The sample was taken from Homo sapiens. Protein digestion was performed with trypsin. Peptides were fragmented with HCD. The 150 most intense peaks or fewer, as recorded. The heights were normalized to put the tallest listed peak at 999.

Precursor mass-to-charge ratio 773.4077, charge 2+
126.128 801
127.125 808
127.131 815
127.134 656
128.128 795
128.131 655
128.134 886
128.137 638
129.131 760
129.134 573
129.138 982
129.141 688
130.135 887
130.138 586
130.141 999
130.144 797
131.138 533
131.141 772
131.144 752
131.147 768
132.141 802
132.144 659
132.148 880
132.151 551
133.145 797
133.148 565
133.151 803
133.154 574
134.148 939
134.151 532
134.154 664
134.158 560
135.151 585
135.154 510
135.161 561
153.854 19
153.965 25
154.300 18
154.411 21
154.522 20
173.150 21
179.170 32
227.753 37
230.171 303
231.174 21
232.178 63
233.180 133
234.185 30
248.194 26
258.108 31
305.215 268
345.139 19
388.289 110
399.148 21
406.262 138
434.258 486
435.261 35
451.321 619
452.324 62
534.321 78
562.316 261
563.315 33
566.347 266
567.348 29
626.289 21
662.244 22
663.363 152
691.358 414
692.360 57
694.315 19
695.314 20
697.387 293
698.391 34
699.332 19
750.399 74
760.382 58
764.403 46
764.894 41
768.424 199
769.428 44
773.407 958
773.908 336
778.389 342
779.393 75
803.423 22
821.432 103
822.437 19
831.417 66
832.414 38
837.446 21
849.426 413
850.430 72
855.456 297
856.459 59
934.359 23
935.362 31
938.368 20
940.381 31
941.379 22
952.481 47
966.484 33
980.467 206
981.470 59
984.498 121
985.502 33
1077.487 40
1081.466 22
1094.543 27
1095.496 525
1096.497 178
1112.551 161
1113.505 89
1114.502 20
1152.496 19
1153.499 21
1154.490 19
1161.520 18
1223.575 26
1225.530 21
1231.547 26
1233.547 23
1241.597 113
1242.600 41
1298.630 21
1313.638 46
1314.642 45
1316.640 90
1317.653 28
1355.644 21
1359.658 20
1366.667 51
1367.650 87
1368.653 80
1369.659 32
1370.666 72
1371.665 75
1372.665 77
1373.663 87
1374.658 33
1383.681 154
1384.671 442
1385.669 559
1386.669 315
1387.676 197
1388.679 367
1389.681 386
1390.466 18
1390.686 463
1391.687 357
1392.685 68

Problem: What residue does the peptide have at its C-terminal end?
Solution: Lysine, symbol K.

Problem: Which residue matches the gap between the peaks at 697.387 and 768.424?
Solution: gap=71.037; residue=alanine (A); residue mass=71.037

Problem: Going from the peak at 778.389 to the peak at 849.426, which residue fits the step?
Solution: A gap of 71.037 fits alanine (A), residue mass 71.037.

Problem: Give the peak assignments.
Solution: 451.321 y1 +K(tmtpro) | 566.347 y2 +D | 697.387 y3 +M | 768.424 y4 +A | 855.456 y5 +S | 984.498 y6 +E | 1112.551 y7 +Q | 434.258 b1 +(tmtpro)-E | 562.316 b2 +Q | 691.358 b3 +E | 778.389 b4 +S | 849.426 b5 +A | 980.467 b6 +M | 1095.496 b7 +D | 837.446 y5-18 | 966.484 y6-18 | 1094.543 y7-18 | 760.382 b4-18 | 831.417 b5-18 | 1077.487 b7-18 | 406.262 a1 | 534.321 a2 | 663.363 a3 | 750.399 a4 | 821.432 a5 | 764.403 prec-18(2+) | 764.894 prec-17(2+) | 773.407 prec(2+) | 258.108 internal QE | 345.139 internal QES | 305.215 intact tag | 126.128 tag reporter | 127.125 tag reporter | 127.131 tag reporter | 127.134 tag reporter | 128.128 tag reporter | 128.131 tag reporter | 128.134 tag reporter | 128.137 tag reporter | 129.131 tag reporter | 129.134 tag reporter | 129.138 tag reporter | 129.141 tag reporter | 130.135 tag reporter | 130.138 tag reporter | 130.141 tag reporter | 130.144 tag reporter | 131.138 tag reporter | 131.141 tag reporter | 131.144 tag reporter | 131.147 tag reporter | 132.141 tag reporter | 132.144 tag reporter | 132.148 tag reporter | 132.151 tag reporter | 133.145 tag reporter | 133.148 tag reporter | 133.151 tag reporter | 133.154 tag reporter | 134.148 tag reporter | 134.151 tag reporter | 134.154 tag reporter | 134.158 tag reporter | 135.151 tag reporter | 135.154 tag reporter | 135.161 tag reporter | 435.261 b1 iso1 | 452.324 y1 iso1 | 563.315 b2 iso1 | 567.348 y2 iso1 | 692.360 b3 iso1 | 698.391 y3 iso1 | 769.428 y4 iso1 | 773.908 prec(2+) iso1 | 779.393 b4 iso1 | 822.437 a5 iso1 | 832.414 b5-18 iso1 | 850.430 b5 iso1 | 856.459 y5 iso1 | 981.470 b6 iso1 | 985.502 y6 iso1 | 1096.497 b7 iso1

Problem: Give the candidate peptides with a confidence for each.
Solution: (tmtpro)-EQESAMDK(tmtpro)
Confidence in the match: near certain, 99%
Next best: none

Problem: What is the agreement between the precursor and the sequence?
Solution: Theoretical m/z 773.4074; mass error +0.4 ppm.

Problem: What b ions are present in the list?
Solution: b1, b2, b3, b4, b5, b6 and b7.